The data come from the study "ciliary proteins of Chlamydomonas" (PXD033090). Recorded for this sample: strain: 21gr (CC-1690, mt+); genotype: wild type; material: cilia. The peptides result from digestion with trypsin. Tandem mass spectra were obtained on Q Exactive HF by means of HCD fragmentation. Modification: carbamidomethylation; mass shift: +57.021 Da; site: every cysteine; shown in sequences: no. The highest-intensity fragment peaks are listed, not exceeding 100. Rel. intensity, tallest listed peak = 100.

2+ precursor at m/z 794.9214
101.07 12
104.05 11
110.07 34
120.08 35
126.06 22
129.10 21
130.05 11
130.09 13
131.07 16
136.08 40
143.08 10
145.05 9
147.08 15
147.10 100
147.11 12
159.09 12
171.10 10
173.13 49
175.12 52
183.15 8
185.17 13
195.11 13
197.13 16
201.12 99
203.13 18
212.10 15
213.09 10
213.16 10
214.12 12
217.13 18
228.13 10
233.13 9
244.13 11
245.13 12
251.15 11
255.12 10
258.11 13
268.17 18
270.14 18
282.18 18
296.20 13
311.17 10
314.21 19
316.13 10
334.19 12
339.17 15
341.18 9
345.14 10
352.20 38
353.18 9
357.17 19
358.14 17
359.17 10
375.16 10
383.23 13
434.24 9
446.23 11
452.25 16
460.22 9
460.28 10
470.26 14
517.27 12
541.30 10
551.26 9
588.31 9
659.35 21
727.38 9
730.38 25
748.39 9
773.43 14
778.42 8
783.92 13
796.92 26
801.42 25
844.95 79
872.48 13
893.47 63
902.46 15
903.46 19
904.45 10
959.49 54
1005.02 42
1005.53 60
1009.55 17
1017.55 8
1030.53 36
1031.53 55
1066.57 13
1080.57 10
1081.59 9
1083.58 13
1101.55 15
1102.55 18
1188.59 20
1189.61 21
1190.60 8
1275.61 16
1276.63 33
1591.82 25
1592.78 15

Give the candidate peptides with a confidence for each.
{"SLLSSAAGTAAAAAAAER": "confident"}

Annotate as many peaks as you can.
175.12: y1 | 446.23: y4 | 517.27: y5 | 588.31: y6 | 659.35: y7 | 730.38: y8 | 801.42: y9 | 902.46: y10 | 959.49: y11 | 1030.53: y12 | 1101.55: y13 | 1188.59: y14 | 1275.61: y15 | 201.12: b2 | 314.21: b3 | 296.20: b3-H2O | 383.23: b4-H2O | 470.26: b5-H2O | 541.30: b6-H2O | 173.13: a2 | 214.12: internal AAA | 244.13: internal TAA | 1102.55: y13 isotope

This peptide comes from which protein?
Polycystin cation channel PKD1/PKD2 domain-containing protein (CHLRE_12g539650v5, A0A2K3D706), residues 843 to 860.

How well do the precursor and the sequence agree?
The computed m/z is 794.9181; the error is therefore +4.2 ppm.

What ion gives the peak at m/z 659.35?
Ion: y7. m/z: 659.35. Corresponds to the last 7 residues (AAAAAER), charge 1+.

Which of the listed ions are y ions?
y1, y4, y5, y6, y7, y8, y9, y10, y11, y12, y13, y14 and y15.